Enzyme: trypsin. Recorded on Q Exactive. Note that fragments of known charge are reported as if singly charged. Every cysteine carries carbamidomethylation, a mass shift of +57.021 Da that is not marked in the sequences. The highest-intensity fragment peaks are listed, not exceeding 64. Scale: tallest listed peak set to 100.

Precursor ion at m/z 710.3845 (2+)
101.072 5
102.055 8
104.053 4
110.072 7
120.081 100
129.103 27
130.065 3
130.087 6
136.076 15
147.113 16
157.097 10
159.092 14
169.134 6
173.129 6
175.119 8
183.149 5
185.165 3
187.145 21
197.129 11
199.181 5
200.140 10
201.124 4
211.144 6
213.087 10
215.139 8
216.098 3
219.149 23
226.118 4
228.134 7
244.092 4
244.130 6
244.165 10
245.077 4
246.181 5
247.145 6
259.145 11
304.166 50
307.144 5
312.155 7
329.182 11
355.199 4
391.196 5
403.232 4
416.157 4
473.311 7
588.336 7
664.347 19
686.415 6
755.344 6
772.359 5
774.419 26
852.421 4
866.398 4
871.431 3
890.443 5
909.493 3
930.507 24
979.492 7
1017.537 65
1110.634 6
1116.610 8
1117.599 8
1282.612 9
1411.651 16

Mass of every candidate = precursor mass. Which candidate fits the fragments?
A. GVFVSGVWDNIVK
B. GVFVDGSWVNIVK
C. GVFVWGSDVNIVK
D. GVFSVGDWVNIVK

A: GVFVSGVWDNIVK.

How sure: 99%
Peak annotations: 120.081 imm(F); 129.103 a2; 130.087 y1-NH3; 147.113 y1; 157.097 b2; 159.092 imm(W); 200.140 internal-NI-CO; 219.149 internal-VF-CO; 226.118 internal-VSG-H2O; 228.134 internal-NI; 244.130 internal-VSG; 246.181 y2; 247.145 internal-VF; 304.166 b3; 391.196 internal-FVSG; 403.232 b4; 416.157 internal-WDN; 473.311 y4; 588.336 y5; 774.419 y6; 930.507 y8; 1017.537 y9; 1116.610 y10